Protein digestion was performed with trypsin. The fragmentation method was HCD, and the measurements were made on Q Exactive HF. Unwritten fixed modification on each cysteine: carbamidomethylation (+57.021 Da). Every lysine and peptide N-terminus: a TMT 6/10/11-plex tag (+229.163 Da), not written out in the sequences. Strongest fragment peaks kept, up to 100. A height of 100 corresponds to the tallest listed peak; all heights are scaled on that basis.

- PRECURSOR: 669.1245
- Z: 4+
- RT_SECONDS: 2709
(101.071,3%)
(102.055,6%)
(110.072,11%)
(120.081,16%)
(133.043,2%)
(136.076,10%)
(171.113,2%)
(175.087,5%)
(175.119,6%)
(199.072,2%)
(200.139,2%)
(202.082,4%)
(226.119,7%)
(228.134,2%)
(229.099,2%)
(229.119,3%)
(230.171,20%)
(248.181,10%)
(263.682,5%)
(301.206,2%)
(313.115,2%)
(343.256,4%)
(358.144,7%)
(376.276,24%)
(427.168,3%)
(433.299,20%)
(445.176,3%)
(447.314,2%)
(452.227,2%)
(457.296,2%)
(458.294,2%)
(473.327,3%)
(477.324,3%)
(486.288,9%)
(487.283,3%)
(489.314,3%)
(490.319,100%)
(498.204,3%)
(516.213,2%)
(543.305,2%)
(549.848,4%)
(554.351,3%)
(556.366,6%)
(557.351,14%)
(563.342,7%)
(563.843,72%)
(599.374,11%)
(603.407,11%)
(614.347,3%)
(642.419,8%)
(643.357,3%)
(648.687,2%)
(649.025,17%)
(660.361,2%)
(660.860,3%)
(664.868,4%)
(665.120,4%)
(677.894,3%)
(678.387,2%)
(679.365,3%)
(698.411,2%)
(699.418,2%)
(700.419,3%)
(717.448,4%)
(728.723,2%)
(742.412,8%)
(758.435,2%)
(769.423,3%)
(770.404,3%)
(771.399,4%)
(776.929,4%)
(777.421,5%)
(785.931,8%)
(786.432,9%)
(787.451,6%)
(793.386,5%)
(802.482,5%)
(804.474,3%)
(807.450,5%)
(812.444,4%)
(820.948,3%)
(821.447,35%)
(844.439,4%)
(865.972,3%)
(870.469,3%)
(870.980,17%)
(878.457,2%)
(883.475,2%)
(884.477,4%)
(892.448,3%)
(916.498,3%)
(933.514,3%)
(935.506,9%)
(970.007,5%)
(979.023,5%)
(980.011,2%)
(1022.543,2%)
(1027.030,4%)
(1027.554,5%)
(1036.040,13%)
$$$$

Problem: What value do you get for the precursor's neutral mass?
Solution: The value is 2672.469 Da, the product of (m/z − 1.00728) and 4.

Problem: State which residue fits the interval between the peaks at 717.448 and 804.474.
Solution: The gap amounts to 87.026; the matching residue is serine (S) at residue mass 87.032.

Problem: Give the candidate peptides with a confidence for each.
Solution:
- AGGAPWKPMESAVESNIGGK, 0.99

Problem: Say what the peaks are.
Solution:
| m/z | ion |
|---|---|
| 102.055 | immonium E |
| 171.113 | AV internal |
| 200.139 | NI-28 internal |
| 202.082 | SN internal |
| 226.119 | GAP internal |
| 228.134 | NI internal |
| 229.099 | PM internal |
| 229.119 | VE internal |
| 230.171 | cleaved tag |
| 301.206 | b1 |
| 358.144 | PME internal |
| 376.276 | y1 |
| 433.299 | y2 |
| 445.176 | PMES internal |
| 458.294 | a4 |
| 486.288 | b4 |
| 490.319 | y3 |
| 516.213 | PMESA internal |
| 543.305 | y9-18^2 |
| 563.843 | b7^2 |
| 603.407 | y4 |
| 660.361 | y11^2 |
| 660.860 | y11^2 M+1 |
| 664.868 | precursor-17^4 |
| 665.120 | precursor-17^4 M+1 |
| 677.894 | b9^2 |
| 700.419 | y5-17 |
| 717.448 | y5 |
| 742.412 | b10^2 |
| 769.423 | b6 |
| 776.929 | b11-18^2 |
| 777.421 | b11-17^2 |
| 785.931 | b11^2 |
| 786.432 | b11^2 M+1 |
| 787.451 | y6-17 |
| 804.474 | y6 |
| 812.444 | b12-18^2 |
| 821.447 | b12^2 |
| 870.980 | b13^2 |
| 916.498 | y7-17 |
| 933.514 | y7 |
| 935.506 | b14^2 |
| 970.007 | b15-18^2 |
| 979.023 | b15^2 |
| 1027.030 | b16-18^2 |
| 1036.040 | b16^2 |